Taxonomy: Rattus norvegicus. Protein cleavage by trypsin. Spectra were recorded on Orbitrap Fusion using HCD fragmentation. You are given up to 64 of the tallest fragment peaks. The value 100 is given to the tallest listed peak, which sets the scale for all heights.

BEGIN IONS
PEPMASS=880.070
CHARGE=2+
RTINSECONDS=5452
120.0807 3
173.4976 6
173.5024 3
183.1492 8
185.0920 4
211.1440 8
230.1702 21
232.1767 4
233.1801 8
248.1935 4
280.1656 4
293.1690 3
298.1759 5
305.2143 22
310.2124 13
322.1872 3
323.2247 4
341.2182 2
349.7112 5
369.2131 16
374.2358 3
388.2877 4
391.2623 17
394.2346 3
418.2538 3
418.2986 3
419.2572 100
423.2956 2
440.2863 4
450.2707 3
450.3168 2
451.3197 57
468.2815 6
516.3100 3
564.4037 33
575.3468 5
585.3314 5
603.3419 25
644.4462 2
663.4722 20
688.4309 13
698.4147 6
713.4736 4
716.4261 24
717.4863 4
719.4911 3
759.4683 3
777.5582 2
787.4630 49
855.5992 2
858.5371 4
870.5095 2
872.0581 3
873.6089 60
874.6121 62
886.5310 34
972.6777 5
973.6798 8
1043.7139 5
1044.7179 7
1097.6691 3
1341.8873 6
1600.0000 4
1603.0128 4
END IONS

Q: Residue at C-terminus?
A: That is lysine (K).

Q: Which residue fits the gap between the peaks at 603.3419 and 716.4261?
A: Between the peaks lies a gap of 113.0842, matching leucine or isoleucine (L/I), for which the residue mass is 113.0841.

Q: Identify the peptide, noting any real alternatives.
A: {"(+304.21)-NPSIAVPIVLK(+304.21)": "almost certain"}

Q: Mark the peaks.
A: 183.1492 = internal PI-CO; 185.0920 = internal PS; 211.1440 = internal PI; 280.1656 = internal PSI-H2O; 298.1759 = internal PSI; 305.2143 = tag ion; 310.2124 = internal VPI; 369.2131 = internal PSIA; 391.2623 = a1; 419.2572 = b1; 423.2956 = internal PIVL; 451.3197 = y1; 468.2815 = internal PSIAV; 516.3100 = b2; 564.4037 = y2; 575.3468 = a3; 585.3314 = b3-H2O; 603.3419 = b3; 663.4722 = y3; 688.4309 = a4; 698.4147 = b4-H2O; 716.4261 = b4; 759.4683 = a5; 787.4630 = b5; 858.5371 = a6; 873.6089 = y5; 874.6121 = y5 13C; 886.5310 = b6; 972.6777 = y6; 1043.7139 = y7

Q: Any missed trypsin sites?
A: None.

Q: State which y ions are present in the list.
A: y1, y2, y3, y5, y6 and y7.

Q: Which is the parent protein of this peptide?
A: Paired amphipathic helix protein Sin3a (Sin3a, D3ZBP2), residues 688 to 698 (other genes whose proteins hold it: 1).